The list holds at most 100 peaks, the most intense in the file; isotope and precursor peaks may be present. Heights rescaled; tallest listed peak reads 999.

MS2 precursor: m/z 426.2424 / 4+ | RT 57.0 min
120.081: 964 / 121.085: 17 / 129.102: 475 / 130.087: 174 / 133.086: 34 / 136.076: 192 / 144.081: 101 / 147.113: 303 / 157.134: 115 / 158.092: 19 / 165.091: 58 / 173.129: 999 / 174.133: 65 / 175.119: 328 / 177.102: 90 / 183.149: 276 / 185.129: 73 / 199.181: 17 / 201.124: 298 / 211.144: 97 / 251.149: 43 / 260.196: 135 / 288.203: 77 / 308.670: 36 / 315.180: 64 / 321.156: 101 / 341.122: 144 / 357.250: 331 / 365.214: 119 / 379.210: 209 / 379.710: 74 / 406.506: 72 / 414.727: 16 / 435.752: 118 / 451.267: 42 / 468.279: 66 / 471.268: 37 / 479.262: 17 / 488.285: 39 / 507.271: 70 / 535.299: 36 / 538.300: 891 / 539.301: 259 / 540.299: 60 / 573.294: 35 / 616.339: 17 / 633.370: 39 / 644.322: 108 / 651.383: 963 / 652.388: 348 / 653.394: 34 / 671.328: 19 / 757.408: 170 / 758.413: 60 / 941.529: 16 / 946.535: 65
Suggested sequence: LAANHLHLAQFEPLK (prob. 99%)
Chemical formula: C79H124N22O20; Calculated monoisotopic mass: 1700.9362 Da; Precursor error: +2.5 ppm; Backbone bonds with an ion: 9 of 14; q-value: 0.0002; Measured neutral mass: 1700.940 Da
Peak identities:
  120.081 imm F
  121.085 imm F iso1
  129.102 y1-H2O
  130.087 y1-NH3
  147.113 y1
  157.134 a2
  185.129 b2
  260.196 y2
  308.670 y5-NH3++
  357.250 y3
  379.210 b7++
  379.710 b7++ iso1
  435.752 b8++
  468.279 y4-H2O
  471.268 b9++
  507.271 b5
  535.299 b10++
  616.339 y5-NH3
  633.370 y5
  757.408 b7
  758.413 b7 iso1
  941.529 b9

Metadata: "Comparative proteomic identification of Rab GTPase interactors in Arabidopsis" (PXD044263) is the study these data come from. In terms of species, the sample is from Arabidopsis thaliana. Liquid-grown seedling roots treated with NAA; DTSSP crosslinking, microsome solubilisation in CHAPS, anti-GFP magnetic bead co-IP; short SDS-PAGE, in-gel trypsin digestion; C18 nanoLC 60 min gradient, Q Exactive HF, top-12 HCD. The sample: strain: Col-0; material: roots; treatment: naphthyl acetic acid; dose: 5 µM; time: 3 days after treatment (17 days growth); medium: 0.3x Murashige and Skoog, 1% sucrose, liquid; extract: anti-GFP co-immunoprecipitation of crosslinked microsomes. Digestion: trypsin.